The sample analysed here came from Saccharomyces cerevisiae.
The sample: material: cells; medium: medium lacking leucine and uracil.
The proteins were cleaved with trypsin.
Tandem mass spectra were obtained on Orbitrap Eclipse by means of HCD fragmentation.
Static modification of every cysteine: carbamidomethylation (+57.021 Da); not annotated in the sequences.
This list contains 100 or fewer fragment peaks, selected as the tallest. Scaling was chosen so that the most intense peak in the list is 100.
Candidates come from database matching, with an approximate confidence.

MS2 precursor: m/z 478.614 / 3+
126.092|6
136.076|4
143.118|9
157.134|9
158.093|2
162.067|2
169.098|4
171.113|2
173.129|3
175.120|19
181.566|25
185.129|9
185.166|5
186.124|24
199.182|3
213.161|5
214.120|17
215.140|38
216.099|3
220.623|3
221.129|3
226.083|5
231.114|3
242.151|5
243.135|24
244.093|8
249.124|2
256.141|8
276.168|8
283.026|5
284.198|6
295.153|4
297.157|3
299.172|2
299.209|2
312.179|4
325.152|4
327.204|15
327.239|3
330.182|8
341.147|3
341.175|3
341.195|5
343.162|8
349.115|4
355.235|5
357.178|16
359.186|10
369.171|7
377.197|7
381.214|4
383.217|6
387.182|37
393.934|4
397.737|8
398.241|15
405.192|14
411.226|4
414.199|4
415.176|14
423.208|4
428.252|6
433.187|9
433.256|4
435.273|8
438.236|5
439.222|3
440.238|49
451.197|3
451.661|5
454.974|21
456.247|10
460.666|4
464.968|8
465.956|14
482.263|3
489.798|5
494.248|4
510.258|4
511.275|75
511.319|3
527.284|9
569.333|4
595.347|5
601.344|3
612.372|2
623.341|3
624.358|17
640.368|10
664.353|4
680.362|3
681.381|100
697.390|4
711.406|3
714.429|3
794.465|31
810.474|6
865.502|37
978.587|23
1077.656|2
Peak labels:
mz,ion
681.381,y7
511.275,y5
440.238,y4
215.140,a2
865.502,y9
794.465,y8
186.124,int(NV-CO)
243.135,b2
978.587,y10
175.120,y1
624.358,y6
214.120,int(NV)
357.178,b3
398.241,int(NVLA)
327.204,int(NVL)
456.247,b4
640.368,b6
157.134,int(LA-CO)
143.118,int(IG-CO)
185.129,int(LA)
244.093,int(EN)
256.141,y5^2+
343.162,int(ENV)
397.737,y8^2+
428.252,a4
383.217,y3
284.198,int(VLA)
810.474,b8
213.161,int(VL)
489.798,y10^2+
438.236,b4-H2O
355.235,int(LAIG)
341.195,y7^2+
242.151,int(AIG)
226.083,int(EN-H2O)
185.166,int(VL-CO)
664.353,y7-NH3
433.256,y9^2+
312.179,y2
494.248,y5-NH3
569.333,b5
325.152,int(ENV-H2O)
423.208,y4-NH3
295.153,y2-NH3
623.341,b6-NH3
439.222,b4-NH3
220.623,y4^2+
216.099,int(EN-CO)
299.172,int(GIAG)
612.372,a6
158.093,y1-NH3
171.113,int(IG)
1077.656,y11
Ranking:
#1 LENVLAIGIAGAHR, probability 99%
Mods: none
Elemental formula: C63H108N20O18
Theoretical neutral mass: 1432.8150 Da
Share of listed intensity explained: 69%
Backbone bonds with an ion: 12 of 13
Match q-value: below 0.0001
Source protein: Exosome complex component SKI6 (SKI6, P46948)